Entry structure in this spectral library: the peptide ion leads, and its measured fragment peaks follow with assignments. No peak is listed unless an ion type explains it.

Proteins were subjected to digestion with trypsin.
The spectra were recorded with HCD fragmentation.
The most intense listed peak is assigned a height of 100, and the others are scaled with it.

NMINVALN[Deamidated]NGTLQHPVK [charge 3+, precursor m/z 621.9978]
101.0710 : 7 imm Q
104.0530 : 20 imm M
110.0714 : 100 imm H
129.1023 : 29 y1-H2O
130.0862 : 12 y1-NH3
143.1181 : 11 VA-CO internal
147.1129 : 24 y1
159.0766 : 6 GT internal
171.1132 : 16 VA internal
186.1241 : 31 NV-CO internal
214.1188 : 28 NV internal
218.0959 : 53 a2
228.1344 : 29 IN internal
246.0910 : 41 b2
285.1552 : 14 NVA internal
327.2029 : 13 INV internal
343.2345 : 18 y3
359.1741 : 18 b3
462.2848 : 7 y4-H2O
480.2945 : 14 y4
546.2789 : 6 y10-NH3(2+)
554.7910 : 10 y10(2+)
608.3506 : 6 y5
611.3329 : 8 y11(2+)
721.4362 : 10 y6
879.5106 : 20 y8
993.5554 : 14 y9
1090.5621 : 9 y10-H2O
1108.5763 : 42 y10
1203.6515 : 6 y11-H2O
1221.6549 : 15 y11
1292.6992 : 13 y12
ID confidence: 85%
Competing matches: NMINVALNN[Deamidated]GTLQHPVK [15%]

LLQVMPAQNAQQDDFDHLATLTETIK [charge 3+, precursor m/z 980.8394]
101.0710 : 60 imm Q
104.0529 : 8 imm M
110.0714 : 28 imm H
120.0809 : 17 imm F
129.1024 : 15 y1-H2O
130.0864 : 7 y1-NH3
141.1024 : 7 PA-CO internal
147.1130 : 15 y1
169.0975 : 6 PA internal
199.1807 : 36 a2
200.1396 : 22 QV-CO internal
223.1557 : 8 HL-CO internal
227.1757 : 26 b2
228.1346 : 28 QV internal
231.1164 : 8 VM internal
242.1503 : 21 LQ internal
251.1505 : 7 HL internal
260.1971 : 6 y2
297.1559 : 24 PAQ internal
341.2187 : 17 LQV internal
344.2013 : 8 y6-NH3(2+)
355.2343 : 95 b3
359.1752 : 10 QVM internal
361.2452 : 14 y3
411.1991 : 12 PAQN internal
426.3079 : 11 a4
454.3028 : 32 b4
472.2575 : 8 LQVM internal
482.2364 : 15 PAQNA internal
490.2881 : 8 y4
585.3443 : 6 b5
591.3354 : 18 y5
610.2947 : 9 PAQNAQ internal
704.4195 : 10 y6
805.4680 : 19 y7
876.5048 : 25 y8
973.4794 : 8 y17(2+)
989.5894 : 12 y9
1030.5026 : 13 y18(2+)
1086.0184 : 15 y19-NH3(2+)
1094.5315 : 7 y19(2+)
1126.6495 : 18 y10
1130.0469 : 10 y20(2+)
1169.5719 : 14 y21-H2O(2+)
1170.0656 : 26 y21-NH3(2+)
1178.5758 : 100 y21(2+)
1241.6772 : 7 y11
1244.0964 : 26 y22(2+)
1388.7466 : 9 y12
1503.7698 : 10 y13
1618.8008 : 11 y14
1746.8550 : 8 y15
ID confidence: 90%